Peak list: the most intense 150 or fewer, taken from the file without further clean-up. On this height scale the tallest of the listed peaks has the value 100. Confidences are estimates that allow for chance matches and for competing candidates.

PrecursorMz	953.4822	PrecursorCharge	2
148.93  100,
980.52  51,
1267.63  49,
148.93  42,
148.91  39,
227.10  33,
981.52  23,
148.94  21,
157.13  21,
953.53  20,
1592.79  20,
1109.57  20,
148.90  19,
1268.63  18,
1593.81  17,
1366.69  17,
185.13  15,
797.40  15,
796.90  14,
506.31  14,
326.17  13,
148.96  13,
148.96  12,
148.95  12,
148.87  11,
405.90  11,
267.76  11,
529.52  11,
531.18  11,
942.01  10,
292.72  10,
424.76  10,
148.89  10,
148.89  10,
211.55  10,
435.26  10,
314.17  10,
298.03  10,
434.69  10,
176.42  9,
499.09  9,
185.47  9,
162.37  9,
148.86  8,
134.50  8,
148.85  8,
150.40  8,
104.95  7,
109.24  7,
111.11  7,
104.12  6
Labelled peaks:
ion	m/z
y4	506.31
y8	980.52
y9	1109.57
y11	1267.63
y12	1366.69
y14	1592.79
y14^2+	796.90
b2	185.13
b3	314.17
a2	157.13
PEV internal	326.17
y14^2+ isotope	797.40
y8 isotope	981.52
y11 isotope	1268.63
Candidate sequences:
1. AIEPEVGTEPYVDFIRA, 0.90
PTMs: none
Theoretical neutral mass: 1904.9520 Da
Precursor error: -1.1 ppm
Cleavages seen: 7 of 16
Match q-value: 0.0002
Neutral mass: 1904.950 Da
Termini: one end was not made by the enzyme
Stretches of unproven order: A1-I2, P4-E5, G7-T8, P10-D13, F14-A17

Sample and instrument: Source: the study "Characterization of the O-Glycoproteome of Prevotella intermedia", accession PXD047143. This sample is of Prevotella intermedia ATCC 25611 = DSM 20706 origin. Cleavage enzyme: trypsin. Instrument of acquisition: Orbitrap Fusion Lumos.